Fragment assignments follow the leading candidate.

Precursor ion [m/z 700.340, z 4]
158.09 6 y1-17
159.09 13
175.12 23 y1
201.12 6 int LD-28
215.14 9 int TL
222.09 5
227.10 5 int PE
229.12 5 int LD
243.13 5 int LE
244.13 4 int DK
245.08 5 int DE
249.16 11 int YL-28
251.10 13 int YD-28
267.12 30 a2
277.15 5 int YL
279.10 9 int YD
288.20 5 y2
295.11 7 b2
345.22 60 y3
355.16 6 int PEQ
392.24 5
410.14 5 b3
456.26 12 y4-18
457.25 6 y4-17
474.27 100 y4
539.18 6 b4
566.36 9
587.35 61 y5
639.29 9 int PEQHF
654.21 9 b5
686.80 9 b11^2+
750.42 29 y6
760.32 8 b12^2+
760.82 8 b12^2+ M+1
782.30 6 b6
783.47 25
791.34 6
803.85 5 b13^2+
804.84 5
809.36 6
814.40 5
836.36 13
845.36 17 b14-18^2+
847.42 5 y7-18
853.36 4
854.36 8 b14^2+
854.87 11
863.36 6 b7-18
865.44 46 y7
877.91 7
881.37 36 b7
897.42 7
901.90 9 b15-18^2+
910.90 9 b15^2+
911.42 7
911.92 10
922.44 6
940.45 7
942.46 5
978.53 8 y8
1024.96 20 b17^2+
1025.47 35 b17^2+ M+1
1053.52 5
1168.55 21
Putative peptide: MYDEDKVPEQHFSTLLDYLEGLR, very strong
Molecular formula: C125H188N30O41S | Source protein: Cholesin (Chlsn, Q5I0E3) | Location: 129-151 | Taxon: Rattus norvegicus | Neutral mass: 2797.331 Da | Peptide ends: one end was not made by the enzyme | Order not fixed by the main ion series: M1-Y2, P8-H11

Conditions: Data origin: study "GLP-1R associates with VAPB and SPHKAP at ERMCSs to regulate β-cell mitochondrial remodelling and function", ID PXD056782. The sample analysed here came from Rattus norvegicus. The sample was digested using trypsin. Fragmentation: HCD; instrument: Q Exactive.